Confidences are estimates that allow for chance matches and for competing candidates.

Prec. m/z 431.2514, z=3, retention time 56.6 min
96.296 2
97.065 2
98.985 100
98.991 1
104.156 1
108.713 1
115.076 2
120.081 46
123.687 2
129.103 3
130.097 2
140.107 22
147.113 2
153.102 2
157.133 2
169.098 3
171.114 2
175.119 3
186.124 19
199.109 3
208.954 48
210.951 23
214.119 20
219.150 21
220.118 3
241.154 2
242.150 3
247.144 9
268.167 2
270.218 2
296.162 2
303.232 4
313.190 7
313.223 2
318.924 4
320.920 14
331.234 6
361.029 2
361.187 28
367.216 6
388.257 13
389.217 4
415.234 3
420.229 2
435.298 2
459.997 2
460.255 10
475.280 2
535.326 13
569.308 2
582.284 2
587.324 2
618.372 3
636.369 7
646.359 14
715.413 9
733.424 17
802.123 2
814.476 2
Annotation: 147.11 -> y1 +K, 331.23 -> y2 +K[Propionyl], 388.26 -> y3 +G, 535.33 -> y4 +F, 268.17 -> y4^2, 636.37 -> y5 +T, 733.42 -> y6 +P, 367.22 -> y6^2, 247.14 -> b2 +FV, 361.19 -> b3 +N, 460.26 -> b4 +V, 129.10 -> y1-H2O, 313.22 -> y2-H2O, 715.41 -> y6-H2O, 814.48 -> y7-H2O, 219.15 -> a2, 313.19 -> int VNV, 389.22 -> int FGK[Propionyl], 120.08 -> imm(F)
Best match: FVNVVPTFGK[Propionyl]K - 90%
Chemical formula: C63H98N14O15
Theoretical neutral mass: 1290.7336 Da
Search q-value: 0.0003
Taxon: Homo sapiens
Residues whose order the peaks leave open: F1-V2

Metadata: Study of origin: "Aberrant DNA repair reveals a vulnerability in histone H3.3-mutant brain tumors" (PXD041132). This sample is of Homo sapiens origin. Sample conditions: strain: U2OS; material: cells (histone gel bands from total extract). Proteins were cut into peptides with trypsin. Instrument: Q Exactive HF; fragmentation: HCD.